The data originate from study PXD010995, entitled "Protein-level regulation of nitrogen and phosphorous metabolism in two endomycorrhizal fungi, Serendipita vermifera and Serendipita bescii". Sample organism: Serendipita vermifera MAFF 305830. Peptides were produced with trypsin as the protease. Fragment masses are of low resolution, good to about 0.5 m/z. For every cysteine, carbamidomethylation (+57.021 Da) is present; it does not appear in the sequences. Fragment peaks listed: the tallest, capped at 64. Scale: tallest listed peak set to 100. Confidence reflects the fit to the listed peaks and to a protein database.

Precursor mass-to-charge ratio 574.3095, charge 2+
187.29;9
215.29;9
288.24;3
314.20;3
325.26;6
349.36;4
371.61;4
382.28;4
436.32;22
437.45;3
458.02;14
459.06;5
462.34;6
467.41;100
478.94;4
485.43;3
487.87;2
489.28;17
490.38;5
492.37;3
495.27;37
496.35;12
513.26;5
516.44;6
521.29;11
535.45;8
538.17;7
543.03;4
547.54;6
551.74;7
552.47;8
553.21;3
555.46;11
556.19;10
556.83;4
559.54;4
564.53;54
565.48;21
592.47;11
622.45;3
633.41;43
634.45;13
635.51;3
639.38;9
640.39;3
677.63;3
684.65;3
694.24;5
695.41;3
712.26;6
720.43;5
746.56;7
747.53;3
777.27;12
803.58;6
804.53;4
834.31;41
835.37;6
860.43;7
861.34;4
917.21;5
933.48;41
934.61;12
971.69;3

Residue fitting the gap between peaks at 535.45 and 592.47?
The separation is 57.02, consistent with glycine (G) at residue mass 57.02.

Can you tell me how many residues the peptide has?
Residue count: 12.

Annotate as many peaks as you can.
187.29 is a(2); 215.29 is b(2); 314.20 is b(3); 349.36 is y(3); 436.32 is y(4); 437.45 is y(4) M+1; 467.41 is y(10) 2+; 535.45 is y(5); 556.19 is b(6); 592.47 is y(6); 720.43 is y(7); 777.27 is y(8); 834.31 is y(9); 835.37 is y(9) M+1; 933.48 is y(10); 934.61 is y(10) M+1

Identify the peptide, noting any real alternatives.
TIVGGQGVSSSR
Certainty: 99%
Other candidates: n/a

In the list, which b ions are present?
b2, b3 and b6.

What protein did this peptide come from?
SH3 domain-containing protein (M408DRAFT_334064, A0A0C3A6H2), residues 18 to 29.